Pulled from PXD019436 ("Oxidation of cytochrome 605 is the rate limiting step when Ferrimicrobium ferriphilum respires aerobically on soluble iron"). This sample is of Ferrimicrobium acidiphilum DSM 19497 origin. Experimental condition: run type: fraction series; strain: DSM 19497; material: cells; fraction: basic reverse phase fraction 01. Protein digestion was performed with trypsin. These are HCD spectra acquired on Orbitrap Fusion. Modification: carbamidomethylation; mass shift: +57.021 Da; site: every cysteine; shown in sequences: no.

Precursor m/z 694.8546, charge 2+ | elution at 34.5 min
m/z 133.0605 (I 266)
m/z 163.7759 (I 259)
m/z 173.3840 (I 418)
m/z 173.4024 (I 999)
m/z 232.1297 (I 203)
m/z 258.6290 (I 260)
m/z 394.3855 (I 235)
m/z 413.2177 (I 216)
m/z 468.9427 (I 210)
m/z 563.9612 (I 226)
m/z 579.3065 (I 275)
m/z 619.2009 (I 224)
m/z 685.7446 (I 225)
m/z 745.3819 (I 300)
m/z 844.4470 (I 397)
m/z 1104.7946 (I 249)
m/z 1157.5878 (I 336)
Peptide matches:
* ITADGSSIVGGQAVN - highly likely
Mods: none
Theoretical neutral mass: 1387.6943 Da
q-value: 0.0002
Measured neutral mass: 1387.695 Da
Residues the ladder does not order: I1-I8, G10-A13
Fragment annotation: 133.0605 y1, 232.1297 y2, 413.2177 y4-H2O, 745.3819 b8, 844.4470 b9, 1157.5878 b13